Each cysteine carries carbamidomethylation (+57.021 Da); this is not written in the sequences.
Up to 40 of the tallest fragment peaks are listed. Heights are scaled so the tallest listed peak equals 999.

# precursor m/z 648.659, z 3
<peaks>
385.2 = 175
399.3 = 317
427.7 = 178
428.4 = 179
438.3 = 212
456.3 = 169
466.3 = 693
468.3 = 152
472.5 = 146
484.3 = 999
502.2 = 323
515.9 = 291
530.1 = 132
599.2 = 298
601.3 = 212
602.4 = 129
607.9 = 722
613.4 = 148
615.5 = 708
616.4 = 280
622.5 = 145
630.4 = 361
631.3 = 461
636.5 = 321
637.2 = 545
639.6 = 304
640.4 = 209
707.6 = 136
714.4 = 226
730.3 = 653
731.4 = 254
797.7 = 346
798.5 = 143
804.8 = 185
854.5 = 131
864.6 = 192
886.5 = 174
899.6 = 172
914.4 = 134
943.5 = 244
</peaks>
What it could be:
1) KGNLGEMPSSGGDVFIHAK (prob. 99%)
Molecular formula: C84H134N24O27S; Calculated mass: 1942.9571 Da; Bond coverage: 7 of 18; Neutral mass: 1942.955 Da; Residues the ladder does not order: K1-M7, P8-S9, G12-D13, I16-K19
Marked peaks: a4 (385.2), y4 (468.3), y9^2 (472.5), y10^2 (515.9), y12^2 (607.9), y5 (615.5), y5 13C (616.4), y6 (714.4), b7 (730.3), b7 13C (731.4), y8 (886.5), b18^2 or y18-H2O^2 (899.6), b9 (914.4), y9 (943.5)

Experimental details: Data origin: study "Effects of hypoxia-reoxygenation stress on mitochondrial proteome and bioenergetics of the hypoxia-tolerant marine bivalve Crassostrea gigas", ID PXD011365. The sample analysed here came from Magallana gigas. Experimental condition: material: gill mitochondria; extract: phosphoprotein-enriched mitochondrial proteins. Digested with trypsin. Fragment m/z values are accurate only to about 0.5.